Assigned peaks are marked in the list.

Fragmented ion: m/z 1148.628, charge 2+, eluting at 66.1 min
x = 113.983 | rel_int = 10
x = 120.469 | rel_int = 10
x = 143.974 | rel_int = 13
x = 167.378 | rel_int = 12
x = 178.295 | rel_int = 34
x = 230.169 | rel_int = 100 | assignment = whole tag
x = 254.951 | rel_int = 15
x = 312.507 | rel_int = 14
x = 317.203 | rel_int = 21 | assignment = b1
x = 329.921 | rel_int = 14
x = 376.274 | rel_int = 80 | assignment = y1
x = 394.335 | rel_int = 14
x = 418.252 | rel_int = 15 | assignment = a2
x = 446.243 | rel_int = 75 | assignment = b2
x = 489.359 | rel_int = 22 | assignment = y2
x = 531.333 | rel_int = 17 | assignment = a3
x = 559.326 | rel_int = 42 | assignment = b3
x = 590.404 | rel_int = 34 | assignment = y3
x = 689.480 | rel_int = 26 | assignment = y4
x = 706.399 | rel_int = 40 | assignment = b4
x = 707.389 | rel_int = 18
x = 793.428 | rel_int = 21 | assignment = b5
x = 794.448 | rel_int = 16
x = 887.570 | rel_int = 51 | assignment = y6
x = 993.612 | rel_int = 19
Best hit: [TMT6plex]-SQ[Deamidated]IFSTASDNQPTVTIK[TMT6plex]
Probability correct: 99%
Could also be: none close
Mods: a TMT 6/10/11-plex tag on the N-terminus, deamidation on Q2 and a TMT 6/10/11-plex tag on K17 | Formula: C95[13C]8H168N22[15N]2O34 | Neutral mass: 2295.241 Da | Residues the ladder does not order: T6-Q11, P12-T13

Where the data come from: Species in the dataset: Homo sapiens and Mus musculus. Sample conditions: method: TMT isobaric labelling, high pH reversed-phase fractionation, nanoLC-MS/MS DDA; fraction: fraction 3. Proteolytic enzyme: trypsin. Precursor fragmentation: HCD.